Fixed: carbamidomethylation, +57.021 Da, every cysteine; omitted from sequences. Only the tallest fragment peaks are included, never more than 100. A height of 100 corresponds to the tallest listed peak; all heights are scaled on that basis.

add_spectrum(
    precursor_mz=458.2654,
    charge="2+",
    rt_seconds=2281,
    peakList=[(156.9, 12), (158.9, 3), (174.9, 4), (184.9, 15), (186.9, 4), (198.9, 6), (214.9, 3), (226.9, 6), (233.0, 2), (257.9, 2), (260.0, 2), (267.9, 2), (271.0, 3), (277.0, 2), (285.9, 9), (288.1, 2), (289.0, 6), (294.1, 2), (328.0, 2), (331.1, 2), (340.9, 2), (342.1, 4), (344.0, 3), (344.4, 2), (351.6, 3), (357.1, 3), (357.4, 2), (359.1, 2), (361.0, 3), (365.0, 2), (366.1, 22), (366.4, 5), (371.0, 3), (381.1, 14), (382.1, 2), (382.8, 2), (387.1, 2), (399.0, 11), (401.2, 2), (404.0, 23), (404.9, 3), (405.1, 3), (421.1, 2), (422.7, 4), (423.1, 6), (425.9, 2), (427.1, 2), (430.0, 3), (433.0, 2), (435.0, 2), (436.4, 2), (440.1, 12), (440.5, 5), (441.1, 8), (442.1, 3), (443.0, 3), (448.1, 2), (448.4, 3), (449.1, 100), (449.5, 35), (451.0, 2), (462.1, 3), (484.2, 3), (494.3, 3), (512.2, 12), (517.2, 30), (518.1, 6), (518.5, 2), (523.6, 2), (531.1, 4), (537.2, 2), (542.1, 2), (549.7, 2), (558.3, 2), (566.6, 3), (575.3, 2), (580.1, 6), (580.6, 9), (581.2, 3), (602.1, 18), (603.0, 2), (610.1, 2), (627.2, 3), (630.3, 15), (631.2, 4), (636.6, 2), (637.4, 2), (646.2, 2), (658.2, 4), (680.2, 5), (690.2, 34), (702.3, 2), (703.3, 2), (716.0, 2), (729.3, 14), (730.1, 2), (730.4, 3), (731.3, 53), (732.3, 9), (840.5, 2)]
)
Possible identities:
- AITLIDNR (prob. 0.50)
- AITLLDNR (prob. 0.50)
Observed mass: 914.516 Da
Explained peaks for the first candidate: [(156.9, "a2 or y1-H2O"), (174.9, "y1"), (184.9, "b2"), (267.9, "b3-H2O"), (271.0, "y2-H2O"), (285.9, "b3"), (289.0, "y2"), (366.1, "y6^2+"), (381.1, "b4-H2O"), (382.1, "b4-H2O 13C"), (387.1, "y3-NH3"), (399.0, "b4"), (404.0, "y3"), (404.9, "y3 13C"), (449.1, "prec-H2O^2+"), (484.2, "a5"), (512.2, "b5"), (517.2, "y4"), (518.1, "y4 13C"), (627.2, "b6"), (630.3, "y5"), (631.2, "y5 13C"), (731.3, "y6"), (732.3, "y6 13C")]

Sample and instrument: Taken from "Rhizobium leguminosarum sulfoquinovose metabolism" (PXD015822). The sample material stems from Rhizobium cf. leguminosarum. The proteins underwent trypsin digestion. Data were collected with CID fragmentation on LTQ Orbitrap Elite. Fragments were measured at unit resolution, so match them within 0.5 m/z.